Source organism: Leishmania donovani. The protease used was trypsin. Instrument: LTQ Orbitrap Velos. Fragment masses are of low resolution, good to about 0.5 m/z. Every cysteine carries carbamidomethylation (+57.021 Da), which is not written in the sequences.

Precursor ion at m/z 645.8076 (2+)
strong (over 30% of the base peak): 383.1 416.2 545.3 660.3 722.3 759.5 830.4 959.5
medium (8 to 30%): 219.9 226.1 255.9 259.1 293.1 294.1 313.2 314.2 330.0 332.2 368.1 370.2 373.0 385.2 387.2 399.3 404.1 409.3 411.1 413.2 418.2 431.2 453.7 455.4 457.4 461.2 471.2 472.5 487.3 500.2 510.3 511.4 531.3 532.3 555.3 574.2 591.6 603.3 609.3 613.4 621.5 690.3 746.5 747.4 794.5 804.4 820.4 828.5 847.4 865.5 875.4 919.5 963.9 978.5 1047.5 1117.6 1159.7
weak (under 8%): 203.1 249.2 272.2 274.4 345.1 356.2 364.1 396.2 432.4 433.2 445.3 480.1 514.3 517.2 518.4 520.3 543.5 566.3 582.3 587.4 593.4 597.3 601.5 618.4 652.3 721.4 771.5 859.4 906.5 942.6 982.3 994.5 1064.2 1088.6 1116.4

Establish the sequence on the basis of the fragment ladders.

Precursor m/z 645.8076 at 2+ works out to 1289.601 Da neutral mass.

y ions read from the C-terminal end; the starting point is water plus a proton (19.018):
y ion 416.2: +397.2 = a stretch of undetermined residues
y ion 545.3: +129.1 = E
y ion 660.3: +115.0 = D
y ion 759.5: +99.2 = V
y ion 830.4: +70.9 = A
y ion 959.5: +129.1 = E
y ion 1088.6: +129.1 = E
y ion 1159.7: +71.1 = A
Intact peptide (MH+) less the final y ion: 130.9 = M

b series, reading in from the N-terminus, initial value a proton (1.007):
b2 203.1: +202.1 = tentatively A + M, or D + S, or T + T, order unknown
b3 332.2: +129.1 = E
b4 461.2: +129.0 = E
b5 532.3: +71.1 = A
b ion 875.4: +343.1 = a stretch of undetermined residues
b ion 1116.4: +241.0 = tentatively K/Q + L/I, order unknown
Last b -> MH+ - H2O (whole peptide): 156.2 = R

Sequence with mass gaps: MAEEAVDE[241.0 Da]R.

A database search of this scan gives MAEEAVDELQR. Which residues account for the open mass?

Gap 241.0 -> LQ (241.143)
Whole peptide: calculated 1289.592 Da, measured 1289.601.

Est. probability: 0.99
Labelled peaks: 660.3 -> y5 | 830.4 -> y7 | 759.5 -> y6 | 416.2 -> y3 | 959.5 -> y8 | 545.3 -> y4 | 532.3 -> b5 | 603.3 -> a6 | 847.4 -> a8 | 461.2 -> b4 | 1159.7 -> y10 | 332.2 -> b3 | 399.3 -> y3-NH3 | 875.4 -> b8 | 1088.6 -> y9 | 433.2 -> a4 | 1116.4 -> b10 | 514.3 -> b5-H2O | 203.1 -> b2